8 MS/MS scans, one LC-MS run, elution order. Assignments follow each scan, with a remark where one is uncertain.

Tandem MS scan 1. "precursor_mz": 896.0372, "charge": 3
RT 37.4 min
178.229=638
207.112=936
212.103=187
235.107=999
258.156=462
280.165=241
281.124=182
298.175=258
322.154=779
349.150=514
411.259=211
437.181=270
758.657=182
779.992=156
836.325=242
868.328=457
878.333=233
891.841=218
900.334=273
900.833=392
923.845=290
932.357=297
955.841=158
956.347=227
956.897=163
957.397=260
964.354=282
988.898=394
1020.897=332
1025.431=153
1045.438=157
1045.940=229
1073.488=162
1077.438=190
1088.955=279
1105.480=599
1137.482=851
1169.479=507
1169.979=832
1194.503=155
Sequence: YANPSLLQC[+57.0215]QQMM[+31.9898]GC[+57.0215]C[+57.0215]FKDM[+15.9949]R (0.20) or YANPSLLQC[+57.0215]QQM[+31.9898]MGC[+57.0215]C[+57.0215]FKDM[+15.9949]R (0.20)
What each peak is under the best match:
322.15,y2
437.18,y3
964.35,y14^2+
1020.90,y15^2+
1077.44,y16^2+
1169.48,y18^2+
779.99,y18^3+
235.11,b2
349.15,b3
258.16,y2-CH4SO
1025.43,y8-CH4SO
932.36,y14-CH4SO^2+
955.84,y14-NH3^2+
988.90,y15-CH4SO^2+
1045.44,y16-CH4SO^2+
1137.48,y18-CH4SO^2+
207.11,a2
280.17,int. PSL-H2O
298.18,int. PSL
411.26,int. PSLL
956.35,y14-NH3^2+ isotope
1045.94,y16-CH4SO^2+ isotope
1169.98,y18^2+ isotope

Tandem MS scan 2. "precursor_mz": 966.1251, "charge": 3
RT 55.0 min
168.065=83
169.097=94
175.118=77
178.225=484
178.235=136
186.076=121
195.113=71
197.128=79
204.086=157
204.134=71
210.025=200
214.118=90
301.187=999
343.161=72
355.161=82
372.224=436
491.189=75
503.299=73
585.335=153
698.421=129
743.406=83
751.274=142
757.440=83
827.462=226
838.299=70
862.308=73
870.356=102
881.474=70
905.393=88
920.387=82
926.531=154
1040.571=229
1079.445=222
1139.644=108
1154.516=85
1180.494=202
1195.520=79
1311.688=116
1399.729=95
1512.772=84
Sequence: N[+0.9840]HKEEMSQLTGQNSGDVNVEINVAPGK (0.40) or NHKEEMSQ[+0.9840]LTGQNSGDVNVEINVAPGK (0.20) or NHKEEMSQLTGQ[+0.9840]NSGDVNVEINVAPGK (0.15) or NHKEEMSQLTGQN[+0.9840]SGDVNVEINVAPGK (0.10)
Protein: Keratin, type I cytoskeletal 9 (KRT9, P35527) | Location: 291-317
What each peak is under the best match:
204.13,y2
301.19,y3
372.22,y4
585.34,y6
698.42,y7
827.46,y8
926.53,y9
1040.57,y10
1139.64,y11
1311.69,y13
1512.77,y15
920.39,b17-NH3^2+
169.10,int. AP
214.12,int. VN
343.16,int. NVE

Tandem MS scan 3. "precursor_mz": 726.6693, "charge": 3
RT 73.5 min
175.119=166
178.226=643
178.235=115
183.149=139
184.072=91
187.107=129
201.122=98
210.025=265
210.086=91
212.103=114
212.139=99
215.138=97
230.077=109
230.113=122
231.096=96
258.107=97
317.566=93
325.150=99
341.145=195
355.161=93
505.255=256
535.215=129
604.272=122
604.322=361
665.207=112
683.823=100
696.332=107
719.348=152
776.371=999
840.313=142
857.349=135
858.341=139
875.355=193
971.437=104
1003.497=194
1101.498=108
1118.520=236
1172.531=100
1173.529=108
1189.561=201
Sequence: QTGM[+15.9949]TPDQIADNLGDVMQAR picked at isotope +1 (0.99)
Mods: oxidation on M4 | Chemical formula: C87H145N27O34S2 | Theoretical neutral mass: 2175.9889 Da | Share of listed intensity explained: 56% | Bonds covered: 11 of 19 | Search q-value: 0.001 | Order not shown by the fragments: Q1-T2, G3-T5, P6-Q8, N12-L13, M17-A19
What each peak is:
175.12,y1
505.26,y4
604.32,y5
719.35,y6
776.37,y7
1003.50,y9
1118.52,y10
1189.56,y11
230.11,b2
535.22,b5
875.36,b8
1101.50,y10-NH3
1172.53,y11-NH3
212.10,b2-H2O
857.35,b8-H2O
230.08,int. DN
341.15,int. PDQ
1173.53,y11-NH3 isotope

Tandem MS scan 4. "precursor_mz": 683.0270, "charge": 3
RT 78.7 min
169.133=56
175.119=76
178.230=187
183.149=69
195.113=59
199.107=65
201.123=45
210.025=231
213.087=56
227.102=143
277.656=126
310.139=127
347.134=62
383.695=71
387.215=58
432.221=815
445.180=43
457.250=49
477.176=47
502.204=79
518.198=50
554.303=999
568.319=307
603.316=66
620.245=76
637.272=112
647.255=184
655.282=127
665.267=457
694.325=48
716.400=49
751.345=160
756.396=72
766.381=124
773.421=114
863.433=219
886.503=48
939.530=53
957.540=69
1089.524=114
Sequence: QLITM[+15.9949]LGLAPEPPDPPAGGR picked at isotope +1 (0.99)
Mods: oxidation on M5 | Chemical formula: C90H148N24O28S | Theoretical neutral mass: 2045.0616 Da | Share of listed intensity explained: 59% | Bonds covered: 10 of 19 | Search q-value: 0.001 | Order not shown by the fragments: Q1-M5, P10-E11, P13-D14, P16-G19
What each peak is:
175.12,y1
457.25,y5
554.30,y6
277.66,y6^2+
766.38,y8
383.70,y8^2+
863.43,y9
432.22,y9^2+
1089.52,y11
603.32,b5
716.40,b6
773.42,b7
886.50,b8
957.54,b9
756.40,b7-NH3
939.53,b9-H2O
195.11,int. PP
199.11,int. PE-CO
213.09,int. PD
227.10,int. PE
310.14,int. PPD

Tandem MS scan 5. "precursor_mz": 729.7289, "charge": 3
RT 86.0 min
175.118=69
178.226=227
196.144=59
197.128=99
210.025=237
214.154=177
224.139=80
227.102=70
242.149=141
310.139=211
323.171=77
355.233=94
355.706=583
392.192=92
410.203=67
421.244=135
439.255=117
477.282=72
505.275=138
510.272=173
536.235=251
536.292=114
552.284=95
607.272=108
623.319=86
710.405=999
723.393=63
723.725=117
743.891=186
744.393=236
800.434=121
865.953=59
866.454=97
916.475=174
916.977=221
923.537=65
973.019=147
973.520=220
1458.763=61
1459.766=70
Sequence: QLITMLGLAPEPPDPPAGGRR picked at isotope +1 (0.90)
Mods: none | Chemical formula: C96H160N28O28S | Theoretical neutral mass: 2185.1678 Da | Share of listed intensity explained: 79% | Bonds covered: 9 of 20 | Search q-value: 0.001 | Order not shown by the fragments: Q1-L2, G7-A9, P10-E11, P12-D14, P15-R20
What each peak is:
175.12,y1
710.41,y7
355.71,y7^2+
510.27,y10^2+
623.32,y12^2+
743.89,y15^2+
800.43,y16^2+
865.95,y17^2+
916.48,y18^2+
973.02,y19^2+
242.15,b2
355.23,b3
224.14,b2-H2O
439.26,b4-NH3
923.54,b9-H2O
1458.76,b14-H2O
214.15,a2
723.39,prec-H2O^3+
723.73,prec-NH3^3+
227.10,int. PE
310.14,int. PPD
323.17,int. PPAG
536.24,int. PEPPD
536.29,int. PPAGGR
744.39,y15^2+ isotope
866.45,y17^2+ isotope
916.98,y18^2+ isotope
973.52,y19^2+ isotope
1459.77,b14-H2O isotope

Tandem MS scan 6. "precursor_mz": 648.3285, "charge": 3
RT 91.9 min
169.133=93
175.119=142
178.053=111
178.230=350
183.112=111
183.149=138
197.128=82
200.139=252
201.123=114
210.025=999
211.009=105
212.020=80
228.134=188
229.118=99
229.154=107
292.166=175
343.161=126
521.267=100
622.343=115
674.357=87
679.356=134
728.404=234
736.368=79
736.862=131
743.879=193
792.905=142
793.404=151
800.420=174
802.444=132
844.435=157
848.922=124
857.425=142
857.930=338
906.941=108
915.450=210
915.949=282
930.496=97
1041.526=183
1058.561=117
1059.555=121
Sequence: NLELGEMIHMVAADKNR picked at isotope +2 (0.90)
Mods: none | Chemical formula: C81H137N25O26S2 | Theoretical neutral mass: 1939.9608 Da | Share of listed intensity explained: 26% | Bonds covered: 6 of 16 | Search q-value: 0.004 | Protein: Uncharacterized protein (A0A8W8I1D4) | Location: 440-456 | Order not shown by the fragments: N1-L2, G5-I8, H9-V11, A12-N16
What each peak is:
175.12,y1
674.36,y6
1041.53,y9
521.27,y9^2+
736.37,y13^2+
792.91,y14^2+
857.43,y15^2+
228.13,b2
200.14,a2
793.40,y14^2+ isotope
857.93,y15^2+ isotope
Looks chimeric with: LNDLEDALQQAKEDLAR, charge 3, m/z 648.00; its peaks: b3 343.16, y7 802.44, y8 930.50, y9 1058.56

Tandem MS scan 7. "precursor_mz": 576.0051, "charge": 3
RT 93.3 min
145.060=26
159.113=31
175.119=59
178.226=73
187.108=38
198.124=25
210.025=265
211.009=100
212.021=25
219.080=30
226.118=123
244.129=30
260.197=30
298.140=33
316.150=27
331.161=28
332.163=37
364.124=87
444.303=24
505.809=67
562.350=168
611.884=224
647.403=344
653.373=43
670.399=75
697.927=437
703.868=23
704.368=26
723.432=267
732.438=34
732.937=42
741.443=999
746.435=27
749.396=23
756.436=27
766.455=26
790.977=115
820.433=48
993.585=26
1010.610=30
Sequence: GSVSTAVLNILPELRR picked at isotope +1 (0.99)
Mods: none | Chemical formula: C75H133N23O23 | Theoretical neutral mass: 1723.9945 Da | Share of listed intensity explained: 72% | Bonds covered: 10 of 15 | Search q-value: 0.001 | Order not shown by the fragments: G1-S2, N9-L11, P12-E13, L14-R15
What each peak is:
175.12,y1
444.30,y3
670.40,y5
1010.61,y8
505.81,y8^2+
562.35,y9^2+
611.88,y10^2+
647.40,y11^2+
697.93,y12^2+
741.44,y13^2+
790.98,y14^2+
145.06,b2
244.13,b3
331.16,b4
653.37,y5-NH3
766.46,y6-NH3
993.59,y8-NH3
732.44,y13-H2O^2+
226.12,b3-H2O
159.11,int. SV-CO
187.11,int. SV
732.94,y13-H2O^2+ isotope

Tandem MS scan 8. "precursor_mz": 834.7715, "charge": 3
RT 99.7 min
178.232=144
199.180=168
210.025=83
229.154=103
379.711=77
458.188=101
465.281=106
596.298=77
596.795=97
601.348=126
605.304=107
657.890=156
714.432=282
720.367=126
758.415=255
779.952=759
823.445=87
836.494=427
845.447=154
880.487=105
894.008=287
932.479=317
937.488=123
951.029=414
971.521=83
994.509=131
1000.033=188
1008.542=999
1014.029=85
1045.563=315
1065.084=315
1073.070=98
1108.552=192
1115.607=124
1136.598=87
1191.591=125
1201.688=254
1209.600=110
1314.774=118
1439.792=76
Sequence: TQQLVDSVRDDIIGQLPLGYDR picked at isotope +1 (0.40) or SVEKANRFTGANHTVLQHVTHR (0.15)
What each peak is under the best match:
720.37,y6
1136.60,y20^2+
605.30,y5-H2O

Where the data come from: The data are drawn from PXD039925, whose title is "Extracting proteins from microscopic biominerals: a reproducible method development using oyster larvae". Organism(s): Magallana hongkongensis. Conditions of this sample: material: larval shell; time: larva. Proteins were digested with trypsin. Acquisition: HCD on Orbitrap Fusion Lumos.